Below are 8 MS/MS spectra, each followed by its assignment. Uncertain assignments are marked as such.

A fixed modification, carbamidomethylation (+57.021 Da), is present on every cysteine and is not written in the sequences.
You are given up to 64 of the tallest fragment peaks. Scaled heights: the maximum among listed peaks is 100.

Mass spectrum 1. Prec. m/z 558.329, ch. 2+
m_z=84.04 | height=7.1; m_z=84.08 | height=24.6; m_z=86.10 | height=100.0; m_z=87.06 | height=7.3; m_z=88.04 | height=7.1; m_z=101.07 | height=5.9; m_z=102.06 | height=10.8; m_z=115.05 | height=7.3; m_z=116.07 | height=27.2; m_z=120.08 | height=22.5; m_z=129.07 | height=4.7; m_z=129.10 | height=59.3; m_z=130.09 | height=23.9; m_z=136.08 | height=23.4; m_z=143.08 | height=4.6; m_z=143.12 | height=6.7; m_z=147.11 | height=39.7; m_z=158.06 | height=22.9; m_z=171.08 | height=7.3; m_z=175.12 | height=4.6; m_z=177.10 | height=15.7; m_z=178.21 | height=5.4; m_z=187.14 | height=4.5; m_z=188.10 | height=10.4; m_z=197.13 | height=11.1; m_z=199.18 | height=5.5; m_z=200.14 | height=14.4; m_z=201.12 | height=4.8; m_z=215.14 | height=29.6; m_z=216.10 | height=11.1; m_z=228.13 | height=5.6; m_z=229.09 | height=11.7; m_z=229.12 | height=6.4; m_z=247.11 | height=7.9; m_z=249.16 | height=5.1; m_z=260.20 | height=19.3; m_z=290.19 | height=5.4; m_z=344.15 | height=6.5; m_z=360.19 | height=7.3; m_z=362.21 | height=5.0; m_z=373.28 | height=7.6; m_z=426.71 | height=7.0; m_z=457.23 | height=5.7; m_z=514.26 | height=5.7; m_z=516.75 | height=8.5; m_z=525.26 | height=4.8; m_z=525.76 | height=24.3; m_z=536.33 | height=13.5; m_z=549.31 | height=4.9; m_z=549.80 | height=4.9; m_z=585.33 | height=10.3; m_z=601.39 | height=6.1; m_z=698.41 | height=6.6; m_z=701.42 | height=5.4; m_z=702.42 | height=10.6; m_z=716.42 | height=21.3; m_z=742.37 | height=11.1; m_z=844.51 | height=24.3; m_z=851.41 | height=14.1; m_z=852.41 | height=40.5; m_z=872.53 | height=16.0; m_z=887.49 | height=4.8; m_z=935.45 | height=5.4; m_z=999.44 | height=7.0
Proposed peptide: no reliable match

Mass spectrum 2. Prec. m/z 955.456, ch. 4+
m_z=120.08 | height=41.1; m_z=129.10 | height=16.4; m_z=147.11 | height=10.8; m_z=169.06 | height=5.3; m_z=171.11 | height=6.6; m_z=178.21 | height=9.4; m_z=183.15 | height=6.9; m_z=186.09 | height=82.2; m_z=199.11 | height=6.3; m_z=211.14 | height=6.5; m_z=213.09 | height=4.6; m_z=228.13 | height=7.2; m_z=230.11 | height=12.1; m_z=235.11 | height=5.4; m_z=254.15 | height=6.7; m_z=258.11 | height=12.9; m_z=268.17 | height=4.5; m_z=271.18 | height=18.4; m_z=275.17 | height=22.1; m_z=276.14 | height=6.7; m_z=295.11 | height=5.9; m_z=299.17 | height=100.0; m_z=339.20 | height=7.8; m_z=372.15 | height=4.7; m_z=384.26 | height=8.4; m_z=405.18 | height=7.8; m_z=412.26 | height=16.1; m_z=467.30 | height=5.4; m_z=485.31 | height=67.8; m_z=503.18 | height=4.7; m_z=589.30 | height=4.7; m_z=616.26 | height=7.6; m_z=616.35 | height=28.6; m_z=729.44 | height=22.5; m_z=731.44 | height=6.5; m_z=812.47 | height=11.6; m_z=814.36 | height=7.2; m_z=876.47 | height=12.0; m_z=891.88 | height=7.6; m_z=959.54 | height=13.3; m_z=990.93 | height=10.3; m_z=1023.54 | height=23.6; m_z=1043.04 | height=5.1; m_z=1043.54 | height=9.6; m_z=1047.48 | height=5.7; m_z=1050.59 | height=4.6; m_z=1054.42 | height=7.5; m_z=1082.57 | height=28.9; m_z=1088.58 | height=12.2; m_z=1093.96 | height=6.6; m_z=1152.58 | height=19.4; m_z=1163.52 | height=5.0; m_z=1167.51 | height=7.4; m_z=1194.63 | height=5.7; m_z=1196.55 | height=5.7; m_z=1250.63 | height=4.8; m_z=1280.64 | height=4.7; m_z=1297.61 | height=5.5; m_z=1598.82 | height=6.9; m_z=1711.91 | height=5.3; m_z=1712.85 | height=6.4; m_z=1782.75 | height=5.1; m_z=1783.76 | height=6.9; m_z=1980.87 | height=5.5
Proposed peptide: unassigned

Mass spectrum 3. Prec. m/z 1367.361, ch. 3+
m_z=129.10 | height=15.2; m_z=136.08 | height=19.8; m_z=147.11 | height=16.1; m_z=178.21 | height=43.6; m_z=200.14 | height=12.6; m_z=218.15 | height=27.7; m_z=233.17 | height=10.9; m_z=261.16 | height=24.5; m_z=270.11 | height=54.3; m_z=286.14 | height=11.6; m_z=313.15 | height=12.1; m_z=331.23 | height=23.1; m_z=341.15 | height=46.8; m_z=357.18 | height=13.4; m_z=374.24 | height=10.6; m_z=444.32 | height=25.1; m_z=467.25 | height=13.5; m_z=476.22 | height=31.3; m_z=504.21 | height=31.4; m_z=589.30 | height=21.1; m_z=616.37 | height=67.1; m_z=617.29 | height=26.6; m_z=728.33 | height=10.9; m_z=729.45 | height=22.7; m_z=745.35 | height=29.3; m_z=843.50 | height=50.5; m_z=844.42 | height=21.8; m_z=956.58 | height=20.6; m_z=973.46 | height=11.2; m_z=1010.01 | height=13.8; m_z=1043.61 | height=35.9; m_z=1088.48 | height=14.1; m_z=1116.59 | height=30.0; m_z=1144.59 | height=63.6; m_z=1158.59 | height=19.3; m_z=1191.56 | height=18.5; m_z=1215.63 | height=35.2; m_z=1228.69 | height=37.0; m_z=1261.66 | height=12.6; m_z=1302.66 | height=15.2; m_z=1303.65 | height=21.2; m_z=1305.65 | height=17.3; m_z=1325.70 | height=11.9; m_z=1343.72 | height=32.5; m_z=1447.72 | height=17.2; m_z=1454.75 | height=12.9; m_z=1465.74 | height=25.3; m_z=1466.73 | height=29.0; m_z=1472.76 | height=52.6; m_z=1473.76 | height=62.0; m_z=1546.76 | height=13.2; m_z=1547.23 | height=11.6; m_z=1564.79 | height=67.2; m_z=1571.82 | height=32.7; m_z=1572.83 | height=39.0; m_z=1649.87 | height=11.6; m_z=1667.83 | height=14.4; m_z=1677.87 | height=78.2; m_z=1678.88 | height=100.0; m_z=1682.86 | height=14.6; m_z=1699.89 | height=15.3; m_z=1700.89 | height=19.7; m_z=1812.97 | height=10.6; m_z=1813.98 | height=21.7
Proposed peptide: unassigned

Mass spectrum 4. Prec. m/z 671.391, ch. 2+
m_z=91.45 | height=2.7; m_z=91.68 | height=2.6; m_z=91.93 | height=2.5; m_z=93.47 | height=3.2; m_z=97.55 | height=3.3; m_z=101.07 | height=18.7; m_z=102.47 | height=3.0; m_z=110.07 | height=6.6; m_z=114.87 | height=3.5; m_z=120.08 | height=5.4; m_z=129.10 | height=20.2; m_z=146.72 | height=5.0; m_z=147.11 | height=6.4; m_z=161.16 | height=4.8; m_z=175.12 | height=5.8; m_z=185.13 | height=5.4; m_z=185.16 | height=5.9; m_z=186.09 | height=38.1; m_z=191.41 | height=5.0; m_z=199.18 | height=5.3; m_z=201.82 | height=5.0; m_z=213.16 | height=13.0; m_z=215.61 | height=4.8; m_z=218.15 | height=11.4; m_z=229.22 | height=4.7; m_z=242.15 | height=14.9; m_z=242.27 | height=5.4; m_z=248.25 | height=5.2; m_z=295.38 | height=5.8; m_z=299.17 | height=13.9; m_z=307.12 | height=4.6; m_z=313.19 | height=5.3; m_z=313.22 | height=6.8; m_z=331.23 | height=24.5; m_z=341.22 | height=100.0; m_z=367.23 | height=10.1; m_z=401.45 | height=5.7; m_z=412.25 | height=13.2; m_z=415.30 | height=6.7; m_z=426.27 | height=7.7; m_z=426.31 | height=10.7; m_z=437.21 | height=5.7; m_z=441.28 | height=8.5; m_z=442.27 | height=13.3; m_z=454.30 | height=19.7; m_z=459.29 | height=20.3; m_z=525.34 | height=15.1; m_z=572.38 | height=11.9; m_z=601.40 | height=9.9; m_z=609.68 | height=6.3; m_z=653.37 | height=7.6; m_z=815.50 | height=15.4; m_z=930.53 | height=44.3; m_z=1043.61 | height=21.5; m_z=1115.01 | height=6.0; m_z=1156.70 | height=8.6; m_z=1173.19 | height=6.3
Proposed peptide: unidentified

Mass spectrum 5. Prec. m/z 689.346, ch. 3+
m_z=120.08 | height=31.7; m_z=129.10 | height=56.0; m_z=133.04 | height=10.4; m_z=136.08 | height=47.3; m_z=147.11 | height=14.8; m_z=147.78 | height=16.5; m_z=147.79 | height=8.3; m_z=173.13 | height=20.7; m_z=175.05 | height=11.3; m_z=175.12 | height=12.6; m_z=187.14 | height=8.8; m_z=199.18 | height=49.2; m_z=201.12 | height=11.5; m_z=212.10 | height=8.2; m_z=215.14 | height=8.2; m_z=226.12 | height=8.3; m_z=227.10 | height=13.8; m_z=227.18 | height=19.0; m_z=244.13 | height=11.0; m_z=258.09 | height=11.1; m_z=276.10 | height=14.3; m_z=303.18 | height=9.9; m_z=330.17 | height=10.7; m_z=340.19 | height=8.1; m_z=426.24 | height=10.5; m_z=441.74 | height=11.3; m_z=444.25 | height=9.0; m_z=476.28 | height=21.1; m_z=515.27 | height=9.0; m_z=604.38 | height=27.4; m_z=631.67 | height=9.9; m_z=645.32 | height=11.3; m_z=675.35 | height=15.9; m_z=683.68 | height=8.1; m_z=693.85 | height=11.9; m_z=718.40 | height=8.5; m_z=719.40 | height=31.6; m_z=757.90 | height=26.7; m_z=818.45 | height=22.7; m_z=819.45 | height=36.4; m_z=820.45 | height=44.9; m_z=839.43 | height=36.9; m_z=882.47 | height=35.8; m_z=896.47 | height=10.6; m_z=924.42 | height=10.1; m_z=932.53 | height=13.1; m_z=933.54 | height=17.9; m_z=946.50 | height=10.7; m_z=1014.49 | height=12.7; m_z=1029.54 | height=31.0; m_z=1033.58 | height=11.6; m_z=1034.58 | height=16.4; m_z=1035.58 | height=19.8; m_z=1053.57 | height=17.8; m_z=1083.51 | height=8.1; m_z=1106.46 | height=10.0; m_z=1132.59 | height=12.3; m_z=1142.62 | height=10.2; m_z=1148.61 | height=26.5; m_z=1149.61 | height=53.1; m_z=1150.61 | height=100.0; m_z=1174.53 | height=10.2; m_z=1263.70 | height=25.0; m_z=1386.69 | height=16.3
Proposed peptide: [Acetyl]-MTLYKDELFYDKSITR selected as M+1, 90%
Formula: C94H145N21O29S
Backbone bonds with an ion: 11 of 15
Order not fixed by the main ion series: T2-L3, D6-E7, S13-T15
Peak labels:
y1	175.12
y4	476.28
y5	604.38
y6	719.40
y7	882.47
y7²⁺	441.74
y8	1029.54
y8²⁺	515.27
y9	1142.62
y11	1386.69
y11²⁺	693.85
y12²⁺	757.90
y13²⁺	839.43
y15²⁺	946.50
internal-DKSI	444.25
imm F	120.08
imm Y	136.08

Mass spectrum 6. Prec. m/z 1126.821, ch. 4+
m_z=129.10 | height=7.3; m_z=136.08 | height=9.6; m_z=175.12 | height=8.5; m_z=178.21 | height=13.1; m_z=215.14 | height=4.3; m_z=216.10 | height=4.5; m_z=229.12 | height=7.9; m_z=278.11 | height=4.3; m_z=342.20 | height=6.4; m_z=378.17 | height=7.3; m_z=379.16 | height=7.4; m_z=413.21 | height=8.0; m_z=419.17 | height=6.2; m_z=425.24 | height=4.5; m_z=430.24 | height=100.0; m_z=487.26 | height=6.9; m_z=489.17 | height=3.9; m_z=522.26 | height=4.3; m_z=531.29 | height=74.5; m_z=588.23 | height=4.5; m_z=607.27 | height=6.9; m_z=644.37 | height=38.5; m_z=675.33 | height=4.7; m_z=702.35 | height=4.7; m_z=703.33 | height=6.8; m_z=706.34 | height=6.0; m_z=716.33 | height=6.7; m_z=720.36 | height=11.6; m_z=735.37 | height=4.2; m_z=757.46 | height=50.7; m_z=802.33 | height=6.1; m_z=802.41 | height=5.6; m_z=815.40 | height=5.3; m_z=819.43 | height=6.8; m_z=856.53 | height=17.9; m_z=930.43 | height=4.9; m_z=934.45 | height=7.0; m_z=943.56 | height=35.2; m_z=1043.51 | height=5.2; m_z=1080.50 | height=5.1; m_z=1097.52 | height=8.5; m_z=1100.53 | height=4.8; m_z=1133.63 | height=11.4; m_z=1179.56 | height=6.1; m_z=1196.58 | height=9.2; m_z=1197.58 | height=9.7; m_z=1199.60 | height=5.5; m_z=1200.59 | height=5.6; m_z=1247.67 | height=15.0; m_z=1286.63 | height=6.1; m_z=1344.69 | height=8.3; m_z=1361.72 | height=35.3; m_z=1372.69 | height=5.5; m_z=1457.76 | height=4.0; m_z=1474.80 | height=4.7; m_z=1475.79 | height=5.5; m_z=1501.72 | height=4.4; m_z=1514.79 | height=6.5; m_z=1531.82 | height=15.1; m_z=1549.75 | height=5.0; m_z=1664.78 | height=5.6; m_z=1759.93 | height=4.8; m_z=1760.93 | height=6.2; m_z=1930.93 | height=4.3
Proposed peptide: no confident match

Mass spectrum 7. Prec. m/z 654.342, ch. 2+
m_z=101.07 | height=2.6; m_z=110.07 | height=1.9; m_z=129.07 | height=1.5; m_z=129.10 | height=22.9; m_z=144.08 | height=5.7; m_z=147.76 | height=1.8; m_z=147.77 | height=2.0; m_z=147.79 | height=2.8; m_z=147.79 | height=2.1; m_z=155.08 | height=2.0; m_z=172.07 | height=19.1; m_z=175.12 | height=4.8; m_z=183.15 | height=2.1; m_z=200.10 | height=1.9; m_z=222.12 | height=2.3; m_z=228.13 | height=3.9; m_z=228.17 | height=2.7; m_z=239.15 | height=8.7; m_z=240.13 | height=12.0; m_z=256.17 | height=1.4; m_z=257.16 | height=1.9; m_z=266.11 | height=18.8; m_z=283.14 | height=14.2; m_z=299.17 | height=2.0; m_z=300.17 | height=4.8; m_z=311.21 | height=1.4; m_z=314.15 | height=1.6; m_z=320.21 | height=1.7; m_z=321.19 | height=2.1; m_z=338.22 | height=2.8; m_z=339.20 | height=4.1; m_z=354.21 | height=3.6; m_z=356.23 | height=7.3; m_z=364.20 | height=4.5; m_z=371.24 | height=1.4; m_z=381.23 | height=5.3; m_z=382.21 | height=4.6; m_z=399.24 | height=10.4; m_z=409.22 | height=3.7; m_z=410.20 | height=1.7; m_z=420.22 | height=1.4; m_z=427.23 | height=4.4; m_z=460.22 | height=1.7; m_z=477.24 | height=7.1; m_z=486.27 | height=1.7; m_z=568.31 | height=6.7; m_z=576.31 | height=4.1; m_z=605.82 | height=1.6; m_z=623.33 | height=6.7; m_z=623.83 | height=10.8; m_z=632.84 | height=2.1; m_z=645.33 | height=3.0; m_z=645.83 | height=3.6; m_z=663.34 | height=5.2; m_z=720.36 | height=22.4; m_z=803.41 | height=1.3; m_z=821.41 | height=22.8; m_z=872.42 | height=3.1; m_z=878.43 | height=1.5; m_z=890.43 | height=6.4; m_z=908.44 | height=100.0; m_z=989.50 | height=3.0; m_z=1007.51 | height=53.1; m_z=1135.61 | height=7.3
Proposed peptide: [Acetyl]-Q[Deamidated]KVSTGSVGSSAR selected as M+1, 70% / [Acetyl]-QKVSTGSVGSSAR selected as M+2, 20%
A deamidated peptide is hard to tell from a heavier isotope of the unmodified one.
Peak labels for the leading candidate:
y1	175.12
y4	420.22
y5	477.24
y6	576.31
y7	663.34
y8	720.36
y9	821.41
y10	908.44
y11	1007.51
y12	1135.61
y12²⁺	568.31
y5-NH3	460.22
y9-H2O	803.41
y10-H2O	890.43
y11-H2O	989.50
internal-KV	228.17

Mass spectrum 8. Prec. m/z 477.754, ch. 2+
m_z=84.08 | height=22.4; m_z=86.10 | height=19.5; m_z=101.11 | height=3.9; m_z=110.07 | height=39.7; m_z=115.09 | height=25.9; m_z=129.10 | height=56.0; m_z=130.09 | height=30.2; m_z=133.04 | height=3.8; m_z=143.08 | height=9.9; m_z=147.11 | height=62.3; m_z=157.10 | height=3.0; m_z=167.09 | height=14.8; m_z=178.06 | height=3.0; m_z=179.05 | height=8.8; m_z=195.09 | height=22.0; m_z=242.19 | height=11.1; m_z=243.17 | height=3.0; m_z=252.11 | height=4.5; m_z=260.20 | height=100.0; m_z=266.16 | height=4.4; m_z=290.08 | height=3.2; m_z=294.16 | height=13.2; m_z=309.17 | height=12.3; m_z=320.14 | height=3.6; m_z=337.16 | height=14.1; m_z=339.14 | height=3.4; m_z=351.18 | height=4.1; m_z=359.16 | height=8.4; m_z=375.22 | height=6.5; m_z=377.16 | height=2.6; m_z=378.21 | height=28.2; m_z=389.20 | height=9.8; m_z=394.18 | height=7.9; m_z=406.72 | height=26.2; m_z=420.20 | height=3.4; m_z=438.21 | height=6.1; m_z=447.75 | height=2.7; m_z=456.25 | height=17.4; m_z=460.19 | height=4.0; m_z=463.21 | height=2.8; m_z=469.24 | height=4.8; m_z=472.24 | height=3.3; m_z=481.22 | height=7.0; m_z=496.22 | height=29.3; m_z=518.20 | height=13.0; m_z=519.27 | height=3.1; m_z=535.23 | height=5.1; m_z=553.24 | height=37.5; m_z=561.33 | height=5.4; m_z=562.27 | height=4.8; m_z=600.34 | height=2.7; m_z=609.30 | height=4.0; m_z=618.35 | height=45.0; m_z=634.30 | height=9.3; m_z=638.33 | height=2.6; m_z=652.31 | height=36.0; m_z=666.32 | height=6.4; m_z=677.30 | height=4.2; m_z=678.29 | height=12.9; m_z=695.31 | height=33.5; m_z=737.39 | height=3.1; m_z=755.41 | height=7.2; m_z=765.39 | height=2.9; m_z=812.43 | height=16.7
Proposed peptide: [Acetyl]-VGHGSVDLK selected as M+1, 90%
Formula: C41H68N12O14
Backbone bonds with an ion: 7 of 8
Order not fixed by the main ion series: S5-V6
Peak labels:
y1	147.11
y2	260.20
y3	375.22
y5	561.33
y6	618.35
y7	755.41
y7²⁺	378.21
y8	812.43
y8²⁺	406.72
y1-H2O	129.10
y1-NH3	130.09
y2-H2O	242.19
y2-NH3	243.17
y6-H2O	600.34
y7-H2O	737.39
internal-GH-CO	167.09
internal-GH	195.09
internal-GHG	252.11
internal-GHGS	339.14
internal-GSVD	359.16
imm K-NH3	84.08
imm L/I	86.10
imm K	101.11
imm H	110.07

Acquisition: The biological source of the sample is Borreliella burgdorferi.